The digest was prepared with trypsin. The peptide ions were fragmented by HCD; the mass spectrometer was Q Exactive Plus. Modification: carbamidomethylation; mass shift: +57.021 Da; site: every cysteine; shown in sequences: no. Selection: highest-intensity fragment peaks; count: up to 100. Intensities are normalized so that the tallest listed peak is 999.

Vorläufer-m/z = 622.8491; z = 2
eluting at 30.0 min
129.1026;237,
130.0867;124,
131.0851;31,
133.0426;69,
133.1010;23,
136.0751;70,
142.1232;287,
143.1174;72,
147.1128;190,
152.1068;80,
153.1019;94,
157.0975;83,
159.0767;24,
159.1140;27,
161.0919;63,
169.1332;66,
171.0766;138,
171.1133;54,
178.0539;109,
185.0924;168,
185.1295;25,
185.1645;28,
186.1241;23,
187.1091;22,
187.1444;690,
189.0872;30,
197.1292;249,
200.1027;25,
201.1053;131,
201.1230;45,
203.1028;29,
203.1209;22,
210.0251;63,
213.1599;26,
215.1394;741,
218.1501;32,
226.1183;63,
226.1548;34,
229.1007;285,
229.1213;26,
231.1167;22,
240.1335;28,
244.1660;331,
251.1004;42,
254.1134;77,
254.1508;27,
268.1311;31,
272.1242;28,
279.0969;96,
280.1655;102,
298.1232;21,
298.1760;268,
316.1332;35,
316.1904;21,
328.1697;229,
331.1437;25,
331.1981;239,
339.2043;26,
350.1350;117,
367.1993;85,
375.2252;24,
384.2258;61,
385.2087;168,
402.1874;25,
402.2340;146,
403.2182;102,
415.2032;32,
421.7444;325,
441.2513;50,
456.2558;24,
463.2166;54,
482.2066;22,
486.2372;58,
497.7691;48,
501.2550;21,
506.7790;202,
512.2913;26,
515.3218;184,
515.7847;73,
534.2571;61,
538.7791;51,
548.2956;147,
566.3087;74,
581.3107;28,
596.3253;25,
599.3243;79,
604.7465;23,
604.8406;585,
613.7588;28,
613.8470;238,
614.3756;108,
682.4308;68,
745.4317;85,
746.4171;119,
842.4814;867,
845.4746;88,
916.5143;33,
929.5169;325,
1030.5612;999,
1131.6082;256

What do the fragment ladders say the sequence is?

For precursor m/z 622.8491 and charge 2+: neutral mass 1243.684 Da.

Take water plus a proton (19.018) as the start and read the y series from the C-terminus:
y1 147.1128: +128.0950 = K
y2 244.1660: +97.0532 = P
y3 331.1981: +87.0321 = S
y4 402.2340: +71.0359 = A
y5 515.3218: +113.0878 = L/I
y7 745.4317: +230.1099 = a gap that fits E + T, or M + V (order open)
y8 842.4814: +97.0497 = P
y9 929.5169: +87.0355 = S
y10 1030.5612: +101.0443 = T
y11 1131.6082: +101.0470 = T
The whole peptide (MH+) lies 113.08 above the last y ion, matching L/I

b series, reading in from the N-terminus, initial value a proton (1.007):
b2 215.1394: +214.1321 = a gap that fits L/I + T (order open)
b3 316.1904: +101.0510 = T
b4 403.2182: +87.0278 = S

Partial sequence: LTTSP<230.1099>LASPK. Read L as L or I.

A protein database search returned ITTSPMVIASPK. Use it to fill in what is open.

MV weighs 230.109, for the gap of 230.1099.
Calculated mass 1243.685 Da; observed 1243.684 Da.

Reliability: confident, 99%
Fragment ions: y1-H2O 129.1026 | y1-NH3 130.0867 | y1 147.1128 | internal SP-CO 157.0975 | internal AS 159.0767 | internal TS-CO 161.0919 | internal TS-H2O 171.0766 | internal SP 185.0924 | internal IA 185.1295 | internal VI-CO 185.1645 | a2 187.1444 | internal TS 189.0872 | b2-H2O 197.1292 | internal PM-CO 201.1053 | internal TT 203.1028 | internal MV-CO 203.1209 | internal VI 213.1599 | b2 215.1394 | y2-H2O 226.1548 | internal PM 229.1007 | internal MV 231.1167 | y2 244.1660 | internal SPM-H2O 298.1232 | b3-H2O 298.1760 | internal SPM 316.1332 | b3 316.1904 | internal PMV 328.1697 | y3 331.1981 | a4 375.2252 | y4-H2O 384.2258 | b4-H2O 385.2087 | y4 402.2340 | b4 403.2182 | internal SPMV 415.2032 | y8++ 421.7444 | internal PMVI 441.2513 | y9-H2O++ 456.2558 | y10-H2O++ 506.7790 | internal PMVIA 512.2913 | y5 515.3218 | y10++ 515.7847 | y11++ 566.3087 | internal PMVIAS 599.3243 | precursor-H2O++ 613.8470 | y7 745.4317 | y8 842.4814 | y9 929.5169 | y10 1030.5612 | y11 1131.6082